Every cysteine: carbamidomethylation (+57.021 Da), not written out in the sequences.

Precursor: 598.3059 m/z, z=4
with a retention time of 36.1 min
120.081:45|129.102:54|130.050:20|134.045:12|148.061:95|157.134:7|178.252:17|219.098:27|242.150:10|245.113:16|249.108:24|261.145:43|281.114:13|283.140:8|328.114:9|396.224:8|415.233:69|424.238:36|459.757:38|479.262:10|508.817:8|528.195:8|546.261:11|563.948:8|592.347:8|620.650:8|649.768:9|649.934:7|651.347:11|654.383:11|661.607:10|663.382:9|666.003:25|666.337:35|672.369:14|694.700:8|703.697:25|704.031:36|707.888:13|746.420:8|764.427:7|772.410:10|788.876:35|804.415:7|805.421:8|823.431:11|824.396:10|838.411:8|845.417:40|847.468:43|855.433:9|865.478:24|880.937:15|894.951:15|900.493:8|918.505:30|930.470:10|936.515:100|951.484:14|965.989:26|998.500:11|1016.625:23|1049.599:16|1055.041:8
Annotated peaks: 148.06 y1 +E, 219.10 y2 +A, 855.43 b8, 788.88 b14^2+, 845.42 b15^2+ +I, 563.95 b15^3+, 894.95 b16^2+ +V, 930.47 b17^2+ +A, 620.65 b17^3+, 965.99 b18^2+ +A, 130.05 y1-H2O, 838.41 b8-NH3, 242.15 int. VAA
Sequence: ASKKSTDHPKYSDMIVAAIQAE
Match probability: 0.90
Other contenders: none in contention
PTMs: none
Molecular formula: C103H168N28O35S
Mass error: -0.1 ppm
Intensity explained: 23%
Bonds covered: 8 of 21
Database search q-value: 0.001
Source protein: Histone H1.0 (H1-0, P07305)
Location: 18-39
Order not shown by the fragments: A1-H8, P9-M14, I19-Q20

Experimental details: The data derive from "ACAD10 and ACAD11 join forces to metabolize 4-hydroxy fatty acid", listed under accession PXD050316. The sample was taken from Homo sapiens. The proteins had been digested by Glu-C. Instrument: Orbitrap Fusion Lumos, HCD.